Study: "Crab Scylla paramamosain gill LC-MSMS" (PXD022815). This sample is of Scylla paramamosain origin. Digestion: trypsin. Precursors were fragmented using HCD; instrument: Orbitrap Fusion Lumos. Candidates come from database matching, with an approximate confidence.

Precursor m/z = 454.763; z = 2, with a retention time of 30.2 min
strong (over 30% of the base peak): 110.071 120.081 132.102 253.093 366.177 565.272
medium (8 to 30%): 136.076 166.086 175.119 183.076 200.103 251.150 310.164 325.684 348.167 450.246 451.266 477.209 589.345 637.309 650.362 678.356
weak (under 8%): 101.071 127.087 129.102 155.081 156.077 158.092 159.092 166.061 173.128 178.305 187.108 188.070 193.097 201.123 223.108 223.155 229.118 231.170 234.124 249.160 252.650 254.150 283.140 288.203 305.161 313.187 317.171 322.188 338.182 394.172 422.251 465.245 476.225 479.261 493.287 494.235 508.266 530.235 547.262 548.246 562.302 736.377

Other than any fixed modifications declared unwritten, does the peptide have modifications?
No, none to report.

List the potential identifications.
AQIHDIVL, near certain

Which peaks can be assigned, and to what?
101.071 -> immonium Q, 110.071 -> immonium H, 132.102 -> y1, 183.076 -> b2-NH3, 200.103 -> b2, 231.170 -> y2, 283.140 -> b5^2, 313.187 -> b3, 366.177 -> int IHD, 422.251 -> a4, 450.246 -> b4, 465.245 -> int HDIV, 479.261 -> int IHDI, 494.235 -> int QIHD, 547.262 -> b5-H2O, 548.246 -> b5-NH3, 565.272 -> b5, 650.362 -> a6, 678.356 -> b6

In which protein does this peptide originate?
Heat shock 70 kDa protein cognate 4 (O3P69_009666, A0AAW0SHK9), residues 368 to 375 (shared; other genes: 2).